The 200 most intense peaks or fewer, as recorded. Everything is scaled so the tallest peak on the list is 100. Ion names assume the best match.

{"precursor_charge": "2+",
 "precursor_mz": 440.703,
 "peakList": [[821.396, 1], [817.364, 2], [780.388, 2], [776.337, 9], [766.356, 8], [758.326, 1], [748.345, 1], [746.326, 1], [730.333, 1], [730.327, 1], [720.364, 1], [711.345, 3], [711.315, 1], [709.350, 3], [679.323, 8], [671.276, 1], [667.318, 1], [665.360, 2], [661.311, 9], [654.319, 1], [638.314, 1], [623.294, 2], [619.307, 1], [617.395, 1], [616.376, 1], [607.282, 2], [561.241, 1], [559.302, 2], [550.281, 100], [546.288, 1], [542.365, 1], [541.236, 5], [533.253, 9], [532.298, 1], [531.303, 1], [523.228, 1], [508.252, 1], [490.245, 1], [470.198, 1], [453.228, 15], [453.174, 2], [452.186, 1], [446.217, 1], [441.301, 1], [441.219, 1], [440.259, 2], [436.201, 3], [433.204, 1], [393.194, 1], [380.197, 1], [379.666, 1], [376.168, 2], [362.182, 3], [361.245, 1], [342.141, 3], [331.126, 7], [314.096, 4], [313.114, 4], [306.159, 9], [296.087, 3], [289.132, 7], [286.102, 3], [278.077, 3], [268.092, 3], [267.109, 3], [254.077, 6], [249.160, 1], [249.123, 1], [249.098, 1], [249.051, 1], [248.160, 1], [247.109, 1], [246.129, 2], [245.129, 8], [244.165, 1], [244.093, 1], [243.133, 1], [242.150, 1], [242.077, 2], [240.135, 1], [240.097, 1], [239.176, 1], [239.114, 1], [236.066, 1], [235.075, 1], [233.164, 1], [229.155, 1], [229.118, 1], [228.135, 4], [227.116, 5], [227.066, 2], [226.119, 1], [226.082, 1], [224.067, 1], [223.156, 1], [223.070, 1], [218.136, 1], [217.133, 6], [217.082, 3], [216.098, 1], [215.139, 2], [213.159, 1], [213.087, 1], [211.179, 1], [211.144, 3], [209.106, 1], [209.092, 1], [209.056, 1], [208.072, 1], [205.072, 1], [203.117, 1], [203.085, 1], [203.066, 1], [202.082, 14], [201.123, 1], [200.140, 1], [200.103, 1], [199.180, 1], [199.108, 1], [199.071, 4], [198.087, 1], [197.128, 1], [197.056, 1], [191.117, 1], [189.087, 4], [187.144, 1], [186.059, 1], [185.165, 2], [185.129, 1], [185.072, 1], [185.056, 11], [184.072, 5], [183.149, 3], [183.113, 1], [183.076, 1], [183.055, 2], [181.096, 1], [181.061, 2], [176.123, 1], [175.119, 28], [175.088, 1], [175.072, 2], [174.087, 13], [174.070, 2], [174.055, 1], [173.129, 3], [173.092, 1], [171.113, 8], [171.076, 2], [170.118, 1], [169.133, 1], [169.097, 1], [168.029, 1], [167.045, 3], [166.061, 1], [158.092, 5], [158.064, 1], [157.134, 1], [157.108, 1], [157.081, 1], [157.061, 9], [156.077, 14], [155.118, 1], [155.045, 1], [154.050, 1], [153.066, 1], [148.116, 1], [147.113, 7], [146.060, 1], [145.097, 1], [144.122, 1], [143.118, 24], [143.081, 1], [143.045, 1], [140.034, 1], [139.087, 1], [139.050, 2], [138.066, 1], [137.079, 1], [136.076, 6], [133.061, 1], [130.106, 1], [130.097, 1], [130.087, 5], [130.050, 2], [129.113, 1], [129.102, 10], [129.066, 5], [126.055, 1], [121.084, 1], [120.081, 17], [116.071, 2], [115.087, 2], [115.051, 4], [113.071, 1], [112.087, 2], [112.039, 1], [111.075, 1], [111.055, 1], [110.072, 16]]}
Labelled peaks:
175.119 y1
306.159 y2
453.228 y3
550.281 y4
679.323 y5
766.356 y6
202.082 b2
331.126 b3
157.108 y1-H2O
158.092 y1-NH3
289.132 y2-NH3
436.201 y3-NH3
533.253 y4-NH3
661.311 y5-H2O
748.345 y6-H2O
184.072 b2-H2O
185.056 b2-NH3
313.114 b3-H2O
314.096 b3-NH3
174.087 a2
189.087 SE-CO internal
199.071 SE-H2O internal
217.082 SE internal
217.133 PF-CO internal
245.129 PF internal
376.168 PFM internal
112.087 imm(R-NH3)
120.081 imm(F)
129.113 imm(R)
121.084 imm(F) isotope
176.123 y1 isotope
203.085 b2 isotope
218.136 PF-CO internal isotope
Best candidate: NSEPFMR (secure, 99%)
Calculated monoisotopic mass: 879.3909 Da
Bond coverage: 6 of 6
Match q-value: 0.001
Neutral mass: 879.391 Da

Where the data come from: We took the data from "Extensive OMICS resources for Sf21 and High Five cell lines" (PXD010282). Organisms in this study: Spodoptera frugiperda and Trichoplusia ni. Sample conditions: strain: Sf21; material: cells; extract: tryptic peptides, high pH reversed-phase prefractionated; method: MaxQuant Andromeda peak list, HCD FTMS. Proteins were proteolysed with trypsin. Fragments with a clear isotope pattern were recalculated as singly charged ions.